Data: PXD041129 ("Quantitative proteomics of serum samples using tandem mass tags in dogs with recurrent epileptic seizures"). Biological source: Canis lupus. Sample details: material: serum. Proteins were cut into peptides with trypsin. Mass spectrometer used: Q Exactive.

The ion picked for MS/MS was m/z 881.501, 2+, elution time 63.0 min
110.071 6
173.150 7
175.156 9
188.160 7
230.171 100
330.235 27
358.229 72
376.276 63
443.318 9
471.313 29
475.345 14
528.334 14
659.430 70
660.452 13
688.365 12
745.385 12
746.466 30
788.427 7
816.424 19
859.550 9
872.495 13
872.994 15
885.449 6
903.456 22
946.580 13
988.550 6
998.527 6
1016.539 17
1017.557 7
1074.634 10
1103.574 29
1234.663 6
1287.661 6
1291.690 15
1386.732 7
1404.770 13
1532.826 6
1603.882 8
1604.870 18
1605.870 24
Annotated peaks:
y1: 376.276
y2: 475.345
y4: 659.430
y5: 746.466
y6: 859.550
y7: 946.580
y9: 1074.634
y10: 1234.663
y11: 1291.690
y12: 1404.770
b1: 358.229
b2: 471.313
b3: 528.334
b4: 688.365
b5: 745.385
b6: 816.424
b7: 903.456
b8: 1016.539
b9: 1103.574
b11: 1287.661
b12: 1386.732
b7-18: 885.449
b8-18: 998.527
a1: 330.235
a2: 443.318
a6: 788.427
a8: 988.550
prec-18^2+: 872.495
prec-17^2+: 872.994
cleaved tag: 230.171
Putative peptide: (tmt)-QLGC(cam)GASLSPSVK(tmt) (confidence 99%)
PTMs: a TMT 6/10/11-plex tag on the N-terminus, carbamidomethylation on C4 and a TMT 6/10/11-plex tag on K13
Chemical formula: C70[13C]8H134N18[15N]2O23S
Theoretical neutral mass: 1760.9861 Da
Explained intensity: 87%
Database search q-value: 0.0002
From protein: Apoptosis inhibitor of macrophage (CD5L, W8VYQ1)
Position in protein: 276-288
Species: Canis lupus
Observed mass: 1760.987 Da